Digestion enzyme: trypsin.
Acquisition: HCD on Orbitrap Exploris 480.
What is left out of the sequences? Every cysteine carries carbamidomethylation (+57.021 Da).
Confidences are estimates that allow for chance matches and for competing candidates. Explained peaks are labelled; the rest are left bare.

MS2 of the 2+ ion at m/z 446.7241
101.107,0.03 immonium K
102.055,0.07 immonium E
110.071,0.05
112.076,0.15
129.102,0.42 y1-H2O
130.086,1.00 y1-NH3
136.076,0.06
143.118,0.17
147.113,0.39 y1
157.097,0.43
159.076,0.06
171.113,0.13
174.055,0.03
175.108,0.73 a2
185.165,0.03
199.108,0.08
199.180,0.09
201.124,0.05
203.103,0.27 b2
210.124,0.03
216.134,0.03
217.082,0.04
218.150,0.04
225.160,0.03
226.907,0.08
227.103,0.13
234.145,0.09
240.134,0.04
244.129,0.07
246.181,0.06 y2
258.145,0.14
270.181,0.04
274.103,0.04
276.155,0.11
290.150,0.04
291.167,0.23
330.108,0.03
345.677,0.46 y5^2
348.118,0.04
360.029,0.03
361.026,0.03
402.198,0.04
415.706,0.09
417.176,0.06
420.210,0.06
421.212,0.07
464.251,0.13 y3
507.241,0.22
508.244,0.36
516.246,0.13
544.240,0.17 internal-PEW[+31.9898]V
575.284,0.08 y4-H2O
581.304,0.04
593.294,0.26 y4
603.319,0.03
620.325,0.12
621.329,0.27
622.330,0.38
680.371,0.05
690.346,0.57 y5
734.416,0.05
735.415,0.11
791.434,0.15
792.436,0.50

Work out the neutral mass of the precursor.
891.434 Da. Working: subtract the proton mass 1.00728 from the m/z, then multiply by 2.

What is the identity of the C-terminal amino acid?
K, lysine.

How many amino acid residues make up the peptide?
7 amino acid residues.

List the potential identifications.
TTPEW[+31.9898]VK (confidence 90%)

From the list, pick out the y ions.
y1, y2, y3, y4 and y5.

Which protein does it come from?
Sodium/potassium-transporting ATPase subunit alpha (A4LAB2), residues 90 to 96.

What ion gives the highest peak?
m/z 130.086 represents y1-NH3, namely the last residue (K), charge 1+ after loss of ammonia.